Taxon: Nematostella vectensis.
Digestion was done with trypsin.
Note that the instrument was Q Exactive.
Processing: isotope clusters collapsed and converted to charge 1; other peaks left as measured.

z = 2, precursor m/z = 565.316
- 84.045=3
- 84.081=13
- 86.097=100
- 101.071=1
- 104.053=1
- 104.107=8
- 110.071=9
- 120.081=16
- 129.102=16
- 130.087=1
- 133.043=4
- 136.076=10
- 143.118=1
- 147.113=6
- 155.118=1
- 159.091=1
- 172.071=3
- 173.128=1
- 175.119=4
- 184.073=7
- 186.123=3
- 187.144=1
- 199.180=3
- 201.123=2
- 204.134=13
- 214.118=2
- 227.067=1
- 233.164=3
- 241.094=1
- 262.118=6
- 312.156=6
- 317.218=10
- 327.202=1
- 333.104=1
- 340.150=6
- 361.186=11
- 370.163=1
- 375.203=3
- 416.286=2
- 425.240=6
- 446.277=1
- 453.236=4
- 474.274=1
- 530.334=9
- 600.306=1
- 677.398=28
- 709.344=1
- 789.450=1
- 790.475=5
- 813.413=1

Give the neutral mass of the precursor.
1128.617 Da, found by subtracting 1.00728 from the m/z and multiplying the difference by 2.

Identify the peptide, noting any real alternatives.
[Gln->pyro-Glu]-QDIIFNVIGK (99%)

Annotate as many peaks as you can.
84.045: a1, 84.081: immonium K-NH3, 86.097: immonium L/I, 101.071: immonium Q, 120.081: immonium F, 129.102: y1-H2O, 130.087: y1-NH3, 147.113: y1, 186.123: y2-H2O, 204.134: y2, 214.118: NV internal, 227.067: b2, 262.118: FN internal, 312.156: a3, 317.218: y3, 327.202: NVI internal, 340.150: b3, 361.186: FNV internal, 375.203: IFN internal, 416.286: y4, 425.240: a4, 453.236: b4, 474.274: IFNV internal, 530.334: y5, 600.306: b5, 677.398: y6, 790.475: y7, 813.413: b7

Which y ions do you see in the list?
y1, y2, y3, y4, y5, y6 and y7.

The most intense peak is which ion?
That peak, m/z 86.097, is immonium L/I: the immonium ion of leucine or isoleucine.

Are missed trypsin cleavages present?
No missed sites.